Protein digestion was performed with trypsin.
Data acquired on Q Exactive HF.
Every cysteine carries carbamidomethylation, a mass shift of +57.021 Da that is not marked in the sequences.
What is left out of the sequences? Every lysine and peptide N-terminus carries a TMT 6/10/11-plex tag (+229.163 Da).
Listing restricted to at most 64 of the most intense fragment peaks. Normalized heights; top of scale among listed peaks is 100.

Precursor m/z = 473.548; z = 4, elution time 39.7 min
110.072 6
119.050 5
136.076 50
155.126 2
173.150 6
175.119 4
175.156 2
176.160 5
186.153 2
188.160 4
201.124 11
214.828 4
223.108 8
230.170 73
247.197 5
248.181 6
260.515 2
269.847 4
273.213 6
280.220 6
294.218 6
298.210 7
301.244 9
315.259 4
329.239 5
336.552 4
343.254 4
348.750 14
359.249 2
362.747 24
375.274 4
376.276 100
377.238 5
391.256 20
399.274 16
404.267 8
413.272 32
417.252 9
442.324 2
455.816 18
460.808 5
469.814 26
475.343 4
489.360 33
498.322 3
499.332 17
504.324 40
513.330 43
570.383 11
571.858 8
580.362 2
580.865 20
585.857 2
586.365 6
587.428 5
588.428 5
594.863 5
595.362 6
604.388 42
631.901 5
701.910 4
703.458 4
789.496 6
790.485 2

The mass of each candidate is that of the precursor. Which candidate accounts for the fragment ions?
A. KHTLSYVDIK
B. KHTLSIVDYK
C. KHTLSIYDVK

Answer: A, KHTLSYVDIK.

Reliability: 0.99
Peaks accounted for:
  110.072 imm. H
  136.076 imm. Y
  201.124 LS internal
  230.170 tag ion
  294.218 b1 2+
  359.249 y1-NH3
  362.747 b2 2+
  376.276 y1
  404.267 b3-H2O 2+
  413.272 b3 2+
  460.808 b4-H2O 2+
  469.814 b4 2+
  489.360 y2
  504.324 b5-H2O 2+
  513.330 b5 2+
  585.857 b6-H2O 2+
  587.428 b1
  594.863 b6 2+
  595.362 b6 2+ iso1
  604.388 y3
  701.910 b8 2+
  703.458 y4